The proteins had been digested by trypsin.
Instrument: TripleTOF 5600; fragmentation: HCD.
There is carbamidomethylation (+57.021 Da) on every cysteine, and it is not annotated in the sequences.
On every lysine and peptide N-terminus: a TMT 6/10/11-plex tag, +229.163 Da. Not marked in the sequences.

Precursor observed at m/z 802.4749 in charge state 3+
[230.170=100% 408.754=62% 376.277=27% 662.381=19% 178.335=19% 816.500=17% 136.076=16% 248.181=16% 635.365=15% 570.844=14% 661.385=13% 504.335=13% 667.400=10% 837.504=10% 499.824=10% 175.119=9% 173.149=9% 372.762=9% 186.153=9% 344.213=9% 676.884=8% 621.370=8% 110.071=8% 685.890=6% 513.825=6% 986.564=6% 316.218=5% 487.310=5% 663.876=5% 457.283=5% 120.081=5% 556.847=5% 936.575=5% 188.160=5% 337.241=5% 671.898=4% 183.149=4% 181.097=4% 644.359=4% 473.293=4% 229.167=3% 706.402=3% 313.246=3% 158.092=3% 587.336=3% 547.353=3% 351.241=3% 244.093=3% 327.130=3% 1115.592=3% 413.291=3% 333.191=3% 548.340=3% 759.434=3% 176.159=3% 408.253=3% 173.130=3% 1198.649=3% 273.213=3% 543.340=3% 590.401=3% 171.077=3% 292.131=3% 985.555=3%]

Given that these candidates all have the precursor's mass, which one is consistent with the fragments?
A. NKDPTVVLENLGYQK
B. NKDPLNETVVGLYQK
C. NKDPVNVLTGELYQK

Select B (NKDPLNETVVGLYQK).

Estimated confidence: near certain, 99%
Explained peaks: 136.076 = immonium Y | 230.170 = tag ion | 244.093 = NE internal | 292.131 = YQ internal | 316.218 = a1+ | 344.213 = b1+ | 351.241 = b2++ | 376.277 = y1+ | 408.754 = b3++ | 457.283 = b4++ | 473.293 = KD internal | 487.310 = y2-NH3+ | 504.335 = y2+ | 513.825 = b5++ | 570.844 = b6++ | 635.365 = b7++ | 667.400 = y3+ | 676.884 = b8-H2O++ | 685.890 = b8++ | 816.500 = b3+ | 837.504 = y5+ | 936.575 = y6+